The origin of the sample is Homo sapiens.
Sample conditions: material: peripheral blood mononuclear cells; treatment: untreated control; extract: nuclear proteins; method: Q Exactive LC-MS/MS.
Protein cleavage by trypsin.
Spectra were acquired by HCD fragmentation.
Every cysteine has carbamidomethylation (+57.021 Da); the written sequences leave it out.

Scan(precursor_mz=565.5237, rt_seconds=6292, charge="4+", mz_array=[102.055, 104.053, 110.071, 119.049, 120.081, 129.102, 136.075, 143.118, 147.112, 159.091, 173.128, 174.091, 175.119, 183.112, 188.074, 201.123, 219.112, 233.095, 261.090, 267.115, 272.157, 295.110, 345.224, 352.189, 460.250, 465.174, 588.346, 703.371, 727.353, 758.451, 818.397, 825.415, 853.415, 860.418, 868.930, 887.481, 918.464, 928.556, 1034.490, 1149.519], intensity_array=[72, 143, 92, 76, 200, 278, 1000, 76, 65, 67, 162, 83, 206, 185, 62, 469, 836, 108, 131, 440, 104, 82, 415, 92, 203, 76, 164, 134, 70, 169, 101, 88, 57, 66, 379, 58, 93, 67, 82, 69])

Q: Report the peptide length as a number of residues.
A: Its length is 19 residues.

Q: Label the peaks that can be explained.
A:
- 175.12: y1 +R
- 345.22: y3 +GL
- 460.25: y4 +D
- 588.35: y5 +K
- 703.37: y6 +D
- 352.19: y6++
- 818.40: y7 +D
- 825.42: y14++
- 868.93: y15++ +S
- 918.46: y16++ +V
- 295.11: b2 +YM
- 860.42: y15-NH3++
- 267.12: a2
- 233.10: internal-ME-CO
- 261.09: internal-ME
- 102.06: immonium E
- 104.05: immonium M
- 136.08: immonium Y

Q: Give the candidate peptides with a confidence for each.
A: YMEVSGNLRDLYDDKDGLR
ID confidence: 0.99
Runners-up: -

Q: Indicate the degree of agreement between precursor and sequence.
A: Theory gives m/z 565.5232; the error is then +0.9 ppm.